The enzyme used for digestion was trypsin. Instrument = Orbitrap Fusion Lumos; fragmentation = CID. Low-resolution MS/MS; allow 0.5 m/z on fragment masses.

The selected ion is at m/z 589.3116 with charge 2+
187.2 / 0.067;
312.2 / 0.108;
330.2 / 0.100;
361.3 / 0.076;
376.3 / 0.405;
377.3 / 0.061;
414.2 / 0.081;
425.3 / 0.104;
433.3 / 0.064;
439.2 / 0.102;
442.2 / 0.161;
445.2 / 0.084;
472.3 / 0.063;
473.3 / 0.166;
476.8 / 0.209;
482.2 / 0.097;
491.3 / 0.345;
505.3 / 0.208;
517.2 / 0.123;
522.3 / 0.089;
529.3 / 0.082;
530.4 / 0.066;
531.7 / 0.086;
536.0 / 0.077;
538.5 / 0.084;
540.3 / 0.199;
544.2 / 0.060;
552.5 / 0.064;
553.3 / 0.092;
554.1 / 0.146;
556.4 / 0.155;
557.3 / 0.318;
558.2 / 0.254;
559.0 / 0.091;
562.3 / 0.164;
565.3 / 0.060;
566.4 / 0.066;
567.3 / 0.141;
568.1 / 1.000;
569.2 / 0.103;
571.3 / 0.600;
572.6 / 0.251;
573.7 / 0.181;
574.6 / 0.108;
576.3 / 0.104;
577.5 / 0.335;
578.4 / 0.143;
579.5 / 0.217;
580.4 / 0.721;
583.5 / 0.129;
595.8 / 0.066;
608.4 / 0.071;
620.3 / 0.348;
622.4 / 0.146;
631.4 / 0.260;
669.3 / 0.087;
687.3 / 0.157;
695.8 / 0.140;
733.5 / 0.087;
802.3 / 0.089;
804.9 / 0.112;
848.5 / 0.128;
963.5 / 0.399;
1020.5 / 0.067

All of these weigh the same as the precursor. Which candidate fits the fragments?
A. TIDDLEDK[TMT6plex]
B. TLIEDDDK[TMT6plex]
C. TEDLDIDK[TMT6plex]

Answer A: TIDDLEDK[TMT6plex].

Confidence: 99%
Peak identities: 580.4: prec-H2O++, 376.3: y1+, 963.5: y6+, 620.3: y3+, 491.3: y2+, 540.3: b5-H2O+, 473.3: y2-H2O+ or y6-H2O++, 687.3: b6+, 848.5: y5+, 312.2: b3-H2O+, 330.2: b3+, 482.2: y6++, 802.3: b7+, 669.3: b6-H2O+, 733.5: y4+, 445.2: b4+, 187.2: a2+, 377.3: y1+ isotope